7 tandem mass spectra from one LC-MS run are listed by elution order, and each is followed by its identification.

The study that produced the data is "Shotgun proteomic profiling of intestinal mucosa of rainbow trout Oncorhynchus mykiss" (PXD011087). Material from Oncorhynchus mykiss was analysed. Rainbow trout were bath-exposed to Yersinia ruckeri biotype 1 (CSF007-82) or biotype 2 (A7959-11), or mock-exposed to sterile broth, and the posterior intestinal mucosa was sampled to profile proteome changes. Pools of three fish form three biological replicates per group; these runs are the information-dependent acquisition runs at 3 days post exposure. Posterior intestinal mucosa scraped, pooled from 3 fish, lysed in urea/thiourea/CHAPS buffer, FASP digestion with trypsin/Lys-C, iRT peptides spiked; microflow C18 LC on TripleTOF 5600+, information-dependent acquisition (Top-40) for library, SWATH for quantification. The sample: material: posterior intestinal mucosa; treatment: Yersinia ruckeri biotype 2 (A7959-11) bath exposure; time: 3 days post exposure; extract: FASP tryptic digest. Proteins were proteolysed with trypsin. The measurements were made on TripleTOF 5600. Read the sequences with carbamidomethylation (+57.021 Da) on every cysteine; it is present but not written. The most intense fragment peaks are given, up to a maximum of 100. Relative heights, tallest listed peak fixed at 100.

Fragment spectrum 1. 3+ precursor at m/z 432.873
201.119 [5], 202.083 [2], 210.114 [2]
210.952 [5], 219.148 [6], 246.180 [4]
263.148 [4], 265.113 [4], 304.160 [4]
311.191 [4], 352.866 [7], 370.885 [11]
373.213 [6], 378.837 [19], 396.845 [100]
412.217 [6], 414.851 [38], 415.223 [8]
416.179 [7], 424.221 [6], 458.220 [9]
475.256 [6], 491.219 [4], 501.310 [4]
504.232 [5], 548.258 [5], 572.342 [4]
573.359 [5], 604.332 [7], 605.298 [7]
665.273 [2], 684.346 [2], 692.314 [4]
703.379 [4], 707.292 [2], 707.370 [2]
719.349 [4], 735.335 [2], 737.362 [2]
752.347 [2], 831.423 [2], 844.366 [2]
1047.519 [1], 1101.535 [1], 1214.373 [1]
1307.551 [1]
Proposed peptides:
* KVDDFSGSNEAK 90%
Mods: none
Order not shown by the fragments: K1-D4, S8-K12
Explained peaks: b4 = 458.220, y5 = 548.258, b5 = 605.298, b6 = 692.314

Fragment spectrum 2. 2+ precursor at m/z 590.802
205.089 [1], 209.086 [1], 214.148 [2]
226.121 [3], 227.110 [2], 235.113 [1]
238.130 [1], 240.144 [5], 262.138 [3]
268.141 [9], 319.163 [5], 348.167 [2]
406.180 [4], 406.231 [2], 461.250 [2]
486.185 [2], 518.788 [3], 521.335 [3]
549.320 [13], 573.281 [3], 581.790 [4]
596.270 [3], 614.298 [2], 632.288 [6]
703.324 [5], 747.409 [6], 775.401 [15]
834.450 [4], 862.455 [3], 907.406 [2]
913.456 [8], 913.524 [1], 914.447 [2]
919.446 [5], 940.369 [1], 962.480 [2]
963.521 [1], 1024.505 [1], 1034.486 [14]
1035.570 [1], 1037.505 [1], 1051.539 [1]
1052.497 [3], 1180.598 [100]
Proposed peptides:
* (-17.03)-QRPLAPESGDK 99%
Mods: cyclisation to pyroglutamate on the N-terminus
Order not shown by the fragments: Q1-R2, P3-L4, P6-E7
Explained peaks: a2 = 240.144, y2 = 262.138, b2 = 268.141, y3 = 319.163, b3-NH3 = 348.167, b4-NH3 = 461.250, internal PESGD = 486.185, b5 = 549.320, precursor-H2O(2+) = 581.790, y6 = 632.288, y7 = 703.324, a7 = 747.409, b7 = 775.401, a8 = 834.450, b8 = 862.455, y9 = 913.456, b9 = 919.446, b10 = 1034.486, y10-H2O = 1051.539, precursor = 1180.598

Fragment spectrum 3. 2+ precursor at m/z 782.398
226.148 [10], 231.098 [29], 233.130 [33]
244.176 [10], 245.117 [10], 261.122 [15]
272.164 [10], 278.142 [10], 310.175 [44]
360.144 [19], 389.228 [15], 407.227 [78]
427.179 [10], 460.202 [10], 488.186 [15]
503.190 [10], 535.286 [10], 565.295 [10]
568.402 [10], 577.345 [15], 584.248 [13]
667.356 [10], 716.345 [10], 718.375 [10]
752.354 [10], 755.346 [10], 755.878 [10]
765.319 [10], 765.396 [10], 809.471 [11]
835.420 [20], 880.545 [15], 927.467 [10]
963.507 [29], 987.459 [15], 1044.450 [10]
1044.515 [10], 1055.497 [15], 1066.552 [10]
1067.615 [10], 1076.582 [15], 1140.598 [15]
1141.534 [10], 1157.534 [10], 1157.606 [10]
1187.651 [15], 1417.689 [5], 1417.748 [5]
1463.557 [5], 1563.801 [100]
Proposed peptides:
* TEEQLKEEGIPYK 99%
Mods: none
Order not shown by the fragments: T1-E2, G9-I10
Explained peaks: b2 = 231.098, y2 = 310.175, b3 = 360.144, y3 = 407.227, y5 = 577.345, b5-NH3 = 584.248, y11(2+) = 667.356, y7 = 835.420, y8 = 963.507, b8 = 987.459, y9 = 1076.582, y10-NH3 = 1187.651, b12 = 1417.689

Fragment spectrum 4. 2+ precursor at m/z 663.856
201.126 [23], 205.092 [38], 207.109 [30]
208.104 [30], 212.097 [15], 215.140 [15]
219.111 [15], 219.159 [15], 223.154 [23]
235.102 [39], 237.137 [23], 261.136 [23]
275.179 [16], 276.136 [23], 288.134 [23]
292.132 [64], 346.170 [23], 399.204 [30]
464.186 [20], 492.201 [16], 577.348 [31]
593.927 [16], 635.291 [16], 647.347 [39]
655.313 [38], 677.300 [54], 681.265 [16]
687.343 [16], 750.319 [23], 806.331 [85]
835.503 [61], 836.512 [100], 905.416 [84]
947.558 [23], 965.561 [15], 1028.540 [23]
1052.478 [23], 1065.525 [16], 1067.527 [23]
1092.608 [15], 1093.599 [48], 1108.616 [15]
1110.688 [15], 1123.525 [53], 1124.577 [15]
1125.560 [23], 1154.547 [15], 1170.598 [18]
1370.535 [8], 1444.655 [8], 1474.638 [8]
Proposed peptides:
* SFGAEPLEVHIK 90%
Mods: none
Order not shown by the fragments: S1-F2, A4-E5, P6-H10, I11-K12
Explained peaks: a2 = 207.109, b3 = 292.132, b5 = 492.201, y7 = 835.503, b10 = 1067.527, y10 = 1092.608

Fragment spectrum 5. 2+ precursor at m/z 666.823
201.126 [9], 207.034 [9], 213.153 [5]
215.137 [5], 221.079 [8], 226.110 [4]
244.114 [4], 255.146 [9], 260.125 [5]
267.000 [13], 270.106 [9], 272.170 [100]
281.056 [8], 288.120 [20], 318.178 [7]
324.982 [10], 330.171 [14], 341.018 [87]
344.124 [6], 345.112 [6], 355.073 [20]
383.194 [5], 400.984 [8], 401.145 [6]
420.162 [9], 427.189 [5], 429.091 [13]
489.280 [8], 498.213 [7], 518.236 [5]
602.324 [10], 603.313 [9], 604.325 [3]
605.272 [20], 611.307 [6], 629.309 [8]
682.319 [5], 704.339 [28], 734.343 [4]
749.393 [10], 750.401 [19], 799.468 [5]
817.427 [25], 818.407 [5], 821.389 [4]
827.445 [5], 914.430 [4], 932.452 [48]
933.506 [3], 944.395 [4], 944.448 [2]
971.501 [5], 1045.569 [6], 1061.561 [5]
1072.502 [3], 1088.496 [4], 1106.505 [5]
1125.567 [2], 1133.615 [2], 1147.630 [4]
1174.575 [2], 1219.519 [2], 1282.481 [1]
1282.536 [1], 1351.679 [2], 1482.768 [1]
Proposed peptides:
* ADTLDLVSMDPR 99%
Mods: none
Organism: Oncorhynchus mykiss
Order not shown by the fragments: A1-T3, M9-D10, P11-R12
Explained peaks: internal TL = 215.137, y2-NH3 = 255.146, a3 = 260.125, b3-H2O = 270.106, y2 = 272.170, b3 = 288.120, internal MDP = 344.124, b4-H2O = 383.194, b5-H2O = 498.213, y4 = 518.236, y5 = 605.272, b6-H2O = 611.307, b6 = 629.309, y6 = 704.339, y7 = 817.427, y8-H2O = 914.430, y8 = 932.452

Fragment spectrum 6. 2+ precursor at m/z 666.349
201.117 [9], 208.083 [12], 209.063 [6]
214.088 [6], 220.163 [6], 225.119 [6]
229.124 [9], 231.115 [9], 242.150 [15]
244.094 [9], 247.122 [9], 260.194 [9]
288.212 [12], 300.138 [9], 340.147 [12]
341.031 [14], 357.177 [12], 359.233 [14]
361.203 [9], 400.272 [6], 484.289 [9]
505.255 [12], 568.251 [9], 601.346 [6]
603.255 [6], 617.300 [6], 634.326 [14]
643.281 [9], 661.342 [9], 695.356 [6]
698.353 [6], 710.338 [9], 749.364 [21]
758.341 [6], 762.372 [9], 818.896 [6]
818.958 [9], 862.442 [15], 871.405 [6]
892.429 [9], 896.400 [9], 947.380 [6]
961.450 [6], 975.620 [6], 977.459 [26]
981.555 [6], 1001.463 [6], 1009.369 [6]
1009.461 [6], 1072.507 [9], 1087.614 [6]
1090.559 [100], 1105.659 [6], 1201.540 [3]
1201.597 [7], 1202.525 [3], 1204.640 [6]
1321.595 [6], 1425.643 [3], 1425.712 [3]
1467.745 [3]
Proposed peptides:
* LQLDLDQMDLK 99%
Mods: none
Order not shown by the fragments: L1-Q2, Q7-D9, L10-K11
Explained peaks: b2-NH3 = 225.119, b2 = 242.150, y2 = 260.194, internal QLD = 357.177, y5-NH3 = 617.300, y5 = 634.326, y6 = 749.364, y7 = 862.442, y8 = 977.459, b9 = 1072.507, y9 = 1090.559, y10-NH3 = 1201.597

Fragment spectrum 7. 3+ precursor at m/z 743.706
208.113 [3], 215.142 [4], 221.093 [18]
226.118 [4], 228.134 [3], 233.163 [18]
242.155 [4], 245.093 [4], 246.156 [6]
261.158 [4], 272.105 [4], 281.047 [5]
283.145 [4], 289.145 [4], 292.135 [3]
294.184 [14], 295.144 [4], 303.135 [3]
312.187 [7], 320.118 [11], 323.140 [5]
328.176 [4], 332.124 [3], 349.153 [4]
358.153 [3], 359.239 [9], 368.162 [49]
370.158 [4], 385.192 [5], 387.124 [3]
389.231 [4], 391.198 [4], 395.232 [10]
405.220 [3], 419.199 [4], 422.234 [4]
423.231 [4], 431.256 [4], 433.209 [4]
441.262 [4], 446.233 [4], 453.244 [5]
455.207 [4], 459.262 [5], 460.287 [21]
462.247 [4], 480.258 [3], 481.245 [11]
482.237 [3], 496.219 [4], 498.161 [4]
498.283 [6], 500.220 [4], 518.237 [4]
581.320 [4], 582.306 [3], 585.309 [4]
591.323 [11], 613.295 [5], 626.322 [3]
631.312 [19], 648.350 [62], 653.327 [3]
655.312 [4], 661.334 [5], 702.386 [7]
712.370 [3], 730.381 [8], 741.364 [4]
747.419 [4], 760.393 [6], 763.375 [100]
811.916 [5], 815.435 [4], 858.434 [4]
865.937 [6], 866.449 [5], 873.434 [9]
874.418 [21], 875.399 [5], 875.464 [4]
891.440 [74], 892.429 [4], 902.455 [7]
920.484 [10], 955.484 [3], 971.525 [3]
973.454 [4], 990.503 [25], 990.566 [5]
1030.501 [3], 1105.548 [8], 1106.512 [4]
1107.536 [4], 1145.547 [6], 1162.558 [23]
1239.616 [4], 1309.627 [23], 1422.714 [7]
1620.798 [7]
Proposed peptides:
* GYFIQPTIFGDVQDGMTIAR 99%
Mods: none
Order not shown by the fragments: G1-Y2, P6-T7, A19-R20
Explained peaks: b2 = 221.093, internal QP = 226.118, internal VQ = 228.134, internal FI-CO = 233.163, y2 = 246.156, internal FI = 261.158, y3 = 359.239, b3 = 368.162, internal IFGD = 433.209, internal PTIF = 459.262, y4 = 460.287, b4 = 481.245, y5 = 591.323, y6-NH3 = 631.312, y6 = 648.350, y12(2+) = 655.312, y7 = 763.375, y16-H2O(2+) = 865.937, y8-H2O = 873.434, y8-NH3 = 874.418, y8 = 891.440, b8 = 920.484, y9 = 990.503, y10 = 1105.548, b10-NH3 = 1107.536, y11-NH3 = 1145.547, y11 = 1162.558, b11 = 1239.616, y12 = 1309.627, y13 = 1422.714, y15 = 1620.798